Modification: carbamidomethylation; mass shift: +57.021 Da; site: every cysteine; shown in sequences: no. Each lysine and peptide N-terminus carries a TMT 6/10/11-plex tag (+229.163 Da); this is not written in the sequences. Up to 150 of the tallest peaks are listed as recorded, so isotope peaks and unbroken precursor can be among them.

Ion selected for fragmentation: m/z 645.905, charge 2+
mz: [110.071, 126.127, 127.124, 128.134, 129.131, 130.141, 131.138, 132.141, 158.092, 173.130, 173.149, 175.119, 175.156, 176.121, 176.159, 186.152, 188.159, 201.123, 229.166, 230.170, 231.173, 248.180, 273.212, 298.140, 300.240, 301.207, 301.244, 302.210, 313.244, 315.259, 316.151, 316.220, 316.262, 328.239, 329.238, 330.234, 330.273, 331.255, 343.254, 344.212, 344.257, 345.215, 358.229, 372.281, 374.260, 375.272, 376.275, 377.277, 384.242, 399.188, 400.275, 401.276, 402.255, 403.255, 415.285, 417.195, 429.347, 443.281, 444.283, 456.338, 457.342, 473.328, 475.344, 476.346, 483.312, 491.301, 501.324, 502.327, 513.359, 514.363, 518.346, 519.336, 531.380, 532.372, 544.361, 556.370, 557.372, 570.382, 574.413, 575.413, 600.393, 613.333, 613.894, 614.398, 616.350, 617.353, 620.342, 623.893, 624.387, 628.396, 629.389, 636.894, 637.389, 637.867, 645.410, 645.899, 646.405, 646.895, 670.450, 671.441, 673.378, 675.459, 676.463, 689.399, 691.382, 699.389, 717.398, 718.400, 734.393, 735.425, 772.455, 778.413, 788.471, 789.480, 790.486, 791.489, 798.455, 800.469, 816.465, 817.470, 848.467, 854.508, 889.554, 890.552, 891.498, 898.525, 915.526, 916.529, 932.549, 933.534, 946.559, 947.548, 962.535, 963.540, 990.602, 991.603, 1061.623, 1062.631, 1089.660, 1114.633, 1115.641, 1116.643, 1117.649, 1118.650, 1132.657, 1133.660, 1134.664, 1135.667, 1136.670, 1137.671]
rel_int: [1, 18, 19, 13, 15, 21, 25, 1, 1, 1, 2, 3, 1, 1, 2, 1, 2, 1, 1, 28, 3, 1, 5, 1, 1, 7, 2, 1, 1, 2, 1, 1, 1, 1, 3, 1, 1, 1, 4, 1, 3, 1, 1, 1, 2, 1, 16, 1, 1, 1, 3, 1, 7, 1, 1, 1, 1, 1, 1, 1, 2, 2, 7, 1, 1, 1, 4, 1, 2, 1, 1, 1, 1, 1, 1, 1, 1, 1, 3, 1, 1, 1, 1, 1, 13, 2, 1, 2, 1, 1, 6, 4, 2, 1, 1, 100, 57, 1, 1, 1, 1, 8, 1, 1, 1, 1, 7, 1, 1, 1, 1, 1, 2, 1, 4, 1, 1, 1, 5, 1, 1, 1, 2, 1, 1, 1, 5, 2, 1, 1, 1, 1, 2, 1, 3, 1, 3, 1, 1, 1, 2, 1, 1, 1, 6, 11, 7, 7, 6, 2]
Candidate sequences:
  ATVDTVVK | confident, 99%
Modifications: only the fixed ones | Bonds covered: 7 of 7 | Protein's organism: Mus musculus | Stretches of unproven order: none
What each peak is: 126.127 -> reporter, 127.124 -> reporter, 128.134 -> reporter, 129.131 -> reporter, 130.141 -> reporter, 131.138 -> reporter, 132.141 -> reporter M+1, 173.130 -> int(TV-CO), 201.123 -> int(TV), 230.170 -> cleaved tag, 231.173 -> cleaved tag M+1, 273.212 -> a1, 298.140 -> int(TVD-H2O), 301.207 -> b1, 302.210 -> b1 M+1, 316.151 -> int(TVD), 374.260 -> a2, 376.275 -> y1, 377.277 -> y1 M+1, 384.242 -> b2-H2O, 402.255 -> b2, 403.255 -> b2 M+1, 417.195 -> int(TVDT), 473.328 -> a3, 475.344 -> y2, 476.346 -> y2 M+1, 483.312 -> b3-H2O, 501.324 -> b3, 502.327 -> b3 M+1, 574.413 -> y3, 575.413 -> y3 M+1, 616.350 -> b4, 617.353 -> b4 M+1, 636.894 -> parent-H2O^2+, 675.459 -> y4, 676.463 -> y4 M+1, 689.399 -> a5, 699.389 -> b5-H2O, 717.398 -> b5, 718.400 -> b5 M+1, 788.471 -> a6, 789.480 -> a6 M+1, 790.486 -> y5, 791.489 -> y5 M+1, 798.455 -> b6-H2O, 816.465 -> b6, 817.470 -> b6 M+1, 889.554 -> y6, 890.552 -> y6 M+1, 915.526 -> b7, 916.529 -> b7 M+1, 990.602 -> y7, 991.603 -> y7 M+1

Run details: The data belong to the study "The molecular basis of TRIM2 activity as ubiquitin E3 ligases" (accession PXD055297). Species in the dataset: Homo sapiens and Mus musculus. Conditions of this sample: method: TMT isobaric labelling, high pH reversed-phase fractionation, nanoLC-MS/MS DDA; fraction: fraction 11. The protein sample was treated with trypsin for digestion. MS/MS fragmentation: HCD.